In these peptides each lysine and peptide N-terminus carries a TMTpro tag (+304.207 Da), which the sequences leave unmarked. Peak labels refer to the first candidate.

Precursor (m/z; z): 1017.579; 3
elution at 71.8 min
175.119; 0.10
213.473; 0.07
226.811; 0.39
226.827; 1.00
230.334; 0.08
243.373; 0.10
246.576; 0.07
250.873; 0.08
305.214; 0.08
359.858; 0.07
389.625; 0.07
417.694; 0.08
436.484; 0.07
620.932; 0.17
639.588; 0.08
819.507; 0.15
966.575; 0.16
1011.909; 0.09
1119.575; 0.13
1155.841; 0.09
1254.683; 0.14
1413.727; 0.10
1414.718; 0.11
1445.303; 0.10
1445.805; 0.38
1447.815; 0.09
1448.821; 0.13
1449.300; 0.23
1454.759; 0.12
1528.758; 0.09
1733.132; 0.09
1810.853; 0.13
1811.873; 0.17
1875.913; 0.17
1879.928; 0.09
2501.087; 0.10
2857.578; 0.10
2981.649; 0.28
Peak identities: {"y1": 175.119, "y9": 1119.575, "y11": 1413.727, "y12": 1528.758, "y15": 1810.853, "b3++": 620.932, "b7++": 819.507, "b9++": 966.575, "prec-NH3+++": 1011.909, "intact tag": 305.214}
Leading candidate: KAKPGQDFFPLTVNYQER
Est. probability: 0.90
Chemical formula: C122[13C]21H223N29[15N]6O37; Monoisotopic mass: 3049.7171 Da; Backbone bonds with an ion: 5 of 17; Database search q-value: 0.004; Stretches of unproven order: K1-K3, P4-Q6, P10-E17

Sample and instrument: Digested with trypsin. Recorded on Orbitrap Fusion Lumos.